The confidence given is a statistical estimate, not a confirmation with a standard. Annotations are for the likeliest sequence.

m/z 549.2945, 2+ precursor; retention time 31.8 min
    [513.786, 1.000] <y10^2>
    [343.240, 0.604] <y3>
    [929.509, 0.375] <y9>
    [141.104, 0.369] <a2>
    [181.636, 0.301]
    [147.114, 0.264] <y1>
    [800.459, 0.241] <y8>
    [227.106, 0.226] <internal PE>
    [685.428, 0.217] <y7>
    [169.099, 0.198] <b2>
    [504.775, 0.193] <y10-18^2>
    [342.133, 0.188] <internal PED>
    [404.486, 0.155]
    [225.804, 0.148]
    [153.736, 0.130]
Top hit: APEDTAAVPVK (confidence 99%)
Mods: none | Chemical formula: C48H80N12O17 | Calculated mass: 1096.5764 Da | Explained intensity: 84% | Cleavages seen: 6 of 10 | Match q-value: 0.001 | Protein: BAG-associated GRAM protein 1 (BAGP1, Q8W4D4) | Residues: 383-393 | Order not fixed by the main ion series: T5-V8, P9-V10

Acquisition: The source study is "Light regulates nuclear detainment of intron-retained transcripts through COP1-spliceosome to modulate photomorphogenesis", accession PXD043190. The sample was sourced from Arabidopsis thaliana. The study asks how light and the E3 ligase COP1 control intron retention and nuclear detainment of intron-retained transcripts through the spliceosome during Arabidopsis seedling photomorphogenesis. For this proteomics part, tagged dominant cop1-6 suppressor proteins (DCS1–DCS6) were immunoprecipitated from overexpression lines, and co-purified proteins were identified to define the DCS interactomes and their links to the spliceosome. Recorded for this sample: genotype: DCS2 overexpression (YFP tag); treatment: immunoprecipitation bait DCS2 (YFP tag). Digestion of the proteins employed trypsin. Fragmentation was carried out by HCD, with Orbitrap Fusion as the instrument.